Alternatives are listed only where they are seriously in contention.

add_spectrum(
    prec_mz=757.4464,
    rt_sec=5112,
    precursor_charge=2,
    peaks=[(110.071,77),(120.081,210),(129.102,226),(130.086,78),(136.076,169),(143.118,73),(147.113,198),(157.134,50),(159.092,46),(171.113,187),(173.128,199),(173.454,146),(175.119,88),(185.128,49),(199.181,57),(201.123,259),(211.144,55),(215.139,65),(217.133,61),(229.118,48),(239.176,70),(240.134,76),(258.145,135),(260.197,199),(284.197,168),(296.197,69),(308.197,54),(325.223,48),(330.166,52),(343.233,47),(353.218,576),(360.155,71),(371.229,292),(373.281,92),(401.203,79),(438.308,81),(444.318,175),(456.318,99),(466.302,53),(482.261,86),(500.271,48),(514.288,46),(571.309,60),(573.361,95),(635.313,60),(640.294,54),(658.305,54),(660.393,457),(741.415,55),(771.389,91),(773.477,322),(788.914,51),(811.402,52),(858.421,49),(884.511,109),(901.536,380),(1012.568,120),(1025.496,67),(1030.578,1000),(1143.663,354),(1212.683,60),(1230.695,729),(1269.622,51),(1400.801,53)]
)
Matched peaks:
m/z 147.113: y(1) +K
m/z 260.197: y(2) +L
m/z 373.281: y(3) +I
m/z 444.318: y(4) +A
m/z 573.361: y(5) +E
m/z 660.393: y(6) +S
m/z 773.477: y(7) +L
m/z 901.536: y(8) +Q
m/z 1030.578: y(9) +E
m/z 1143.663: y(10) +I
m/z 1230.695: y(11) +S
m/z 1400.801: y(13) +GI
m/z 171.113: b(2) +LG
m/z 284.197: b(3) +I
m/z 371.229: b(4) +S
m/z 741.415: b(7) +IEQ
m/z 129.102: y(1)-H2O
m/z 130.086: y(1)-NH3
m/z 884.511: y(8)-NH3
m/z 1012.568: y(9)-H2O
m/z 1212.683: y(11)-H2O
m/z 353.218: b(4)-H2O
m/z 466.302: b(5)-H2O
m/z 143.118: a(2)
m/z 343.233: a(4)
m/z 157.134: int AI-CO
m/z 173.128: int IS-CO
m/z 185.128: int AI
m/z 201.123: int IS
m/z 240.134: int GIS-H2O
m/z 258.145: int GIS
m/z 330.166: int SIE
m/z 401.203: int LSEA
Plausible peptides: {"LGISIEQLSEAILK": 0.99}
Chemical formula: C68H120N16O22 | Calculated mass: 1512.8763 Da | Error: +1.3 ppm | Matched intensity: 75% | Backbone bonds with an ion: 13 of 13 | Protein: 1-deoxy-D-xylulose-5-phosphate synthase (dxs, A0AA86AJA6) | Location: 594-607 | Precursor neutral mass: 1512.878 Da | Stretches of unproven order: none

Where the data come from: Organisms in this study: Sulfurospirillum multivorans and Sulfurospirillum cavolei NBRC 109482. The sample: material: cells; extract: crude extract, short SDS gel cleanup. Proteolysis was carried out with trypsin. These are HCD spectra acquired on Orbitrap Fusion.